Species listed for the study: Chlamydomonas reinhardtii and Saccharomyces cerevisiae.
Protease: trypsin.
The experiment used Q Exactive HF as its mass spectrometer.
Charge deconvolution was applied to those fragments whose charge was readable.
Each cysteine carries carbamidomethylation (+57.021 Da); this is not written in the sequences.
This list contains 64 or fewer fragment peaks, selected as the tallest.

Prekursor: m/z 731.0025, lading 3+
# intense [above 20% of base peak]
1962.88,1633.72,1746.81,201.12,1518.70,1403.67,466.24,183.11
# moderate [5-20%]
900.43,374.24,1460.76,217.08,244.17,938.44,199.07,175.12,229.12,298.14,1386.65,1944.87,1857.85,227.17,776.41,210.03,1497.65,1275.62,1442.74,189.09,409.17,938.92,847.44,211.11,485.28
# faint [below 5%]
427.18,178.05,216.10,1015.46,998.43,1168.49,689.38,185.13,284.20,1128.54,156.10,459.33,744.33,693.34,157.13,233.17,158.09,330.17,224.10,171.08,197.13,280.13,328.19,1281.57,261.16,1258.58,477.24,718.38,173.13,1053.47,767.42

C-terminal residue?
R, arginine.

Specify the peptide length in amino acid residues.
The peptide is 17 residues long.

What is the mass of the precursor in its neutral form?
In daltons, 2189.986, from (m/z − 1.00728) × 3.

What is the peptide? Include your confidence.
- EVSELDDQFIDRYDQYR (near certain)

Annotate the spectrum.
175.12 -> y_1 | 466.24 -> y_3 | 744.33 -> y_5 | 900.43 -> y_6 | 1015.46 -> y_7 | 1128.54 -> y_8 | 1275.62 -> y_9 | 1403.67 -> y_10 | 1518.70 -> y_11 | 1633.72 -> y_12 | 1746.81 -> y_13 | 938.44 -> y_14++ | 1962.88 -> y_15 | 229.12 -> b_2 | 158.09 -> y_1-NH3 | 998.43 -> y_7-NH3 | 1258.58 -> y_9-NH3 | 1386.65 -> y_10-NH3 | 693.34 -> y_10-H2O++ | 1857.85 -> y_14-H2O | 1944.87 -> y_15-H2O | 211.11 -> b_2-H2O | 298.14 -> b_3-H2O | 427.18 -> b_4-H2O | 201.12 -> a_2 | 189.09 -> SE-CO internal | 199.07 -> SE-H2O internal | 217.08 -> SE internal | 233.17 -> FI-CO internal | 261.16 -> FI internal | 330.17 -> SEL internal

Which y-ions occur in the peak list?
y1, y3, y5, y6, y7, y8, y9, y10, y11, y12, y13, y14 and y15.

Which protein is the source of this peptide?
Sphingolipid long chain base-responsive protein PIL1 (PIL1, P53252, Saccharomyces cerevisiae), residues 110 to 126.

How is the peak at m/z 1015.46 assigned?
m/z 1015.46 = y_7; the last 7 residues (DRYDQYR), charge 1+.